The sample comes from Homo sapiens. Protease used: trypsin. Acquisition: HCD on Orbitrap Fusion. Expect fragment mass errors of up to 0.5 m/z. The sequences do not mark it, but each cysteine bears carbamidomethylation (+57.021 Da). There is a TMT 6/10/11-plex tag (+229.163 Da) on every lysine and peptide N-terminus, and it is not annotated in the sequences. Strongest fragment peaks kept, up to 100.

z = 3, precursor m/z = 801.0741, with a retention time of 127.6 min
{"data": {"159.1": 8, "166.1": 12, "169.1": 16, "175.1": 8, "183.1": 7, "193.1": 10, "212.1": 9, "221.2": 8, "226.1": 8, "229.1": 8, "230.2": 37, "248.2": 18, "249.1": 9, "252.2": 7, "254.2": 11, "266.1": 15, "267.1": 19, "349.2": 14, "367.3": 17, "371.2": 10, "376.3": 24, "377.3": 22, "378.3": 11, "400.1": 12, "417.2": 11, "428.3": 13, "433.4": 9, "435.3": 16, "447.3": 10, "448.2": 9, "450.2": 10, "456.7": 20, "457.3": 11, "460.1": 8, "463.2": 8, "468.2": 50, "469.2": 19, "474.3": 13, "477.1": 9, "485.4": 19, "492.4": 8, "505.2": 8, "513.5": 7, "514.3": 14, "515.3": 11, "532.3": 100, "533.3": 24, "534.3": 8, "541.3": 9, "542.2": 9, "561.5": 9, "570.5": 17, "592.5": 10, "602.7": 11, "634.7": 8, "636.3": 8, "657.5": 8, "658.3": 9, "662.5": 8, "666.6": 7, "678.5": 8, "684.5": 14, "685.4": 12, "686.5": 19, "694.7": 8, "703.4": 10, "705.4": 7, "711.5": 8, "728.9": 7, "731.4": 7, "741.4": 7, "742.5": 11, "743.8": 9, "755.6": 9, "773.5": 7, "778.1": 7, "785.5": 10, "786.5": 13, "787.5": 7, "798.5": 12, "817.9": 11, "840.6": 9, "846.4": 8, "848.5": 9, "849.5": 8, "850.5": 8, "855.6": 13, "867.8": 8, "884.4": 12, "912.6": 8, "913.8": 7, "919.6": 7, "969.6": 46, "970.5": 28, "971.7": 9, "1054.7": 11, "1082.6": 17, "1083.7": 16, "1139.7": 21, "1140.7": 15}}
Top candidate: FPPLGGGGGIGYEANPGVPPATM[Oxidation] [99%]
Molecular formula: C106[13C]4H166N25[15N]O32S | Explained intensity: 34% | Bonds covered: 15 of 22 | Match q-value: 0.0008 | Protein's organism: Homo sapiens | Precursor neutral mass: 2400.200 Da | Peptide ends: one end was not made by the enzyme
Peak annotations: y1 = 166.1 | y2 = 267.1 | y4 = 435.3 | y5 = 532.3 | y8 = 785.5 | y10 = 970.5 | b2 = 474.3 | b4 = 684.5 | b5 = 741.4 | b6 = 798.5 | b7 = 855.6 | b8 = 912.6 | b9 = 969.6 | b10 = 1082.6 | b11 = 1139.7 | b11^2+ = 570.5 | y4-H2O = 417.2 | y5-H2O = 514.3 | b4-H2O = 666.6 | b11-H2O^2+ = 561.5 | a10 = 1054.7 | y5 isotope = 533.3 | b11 isotope = 1140.7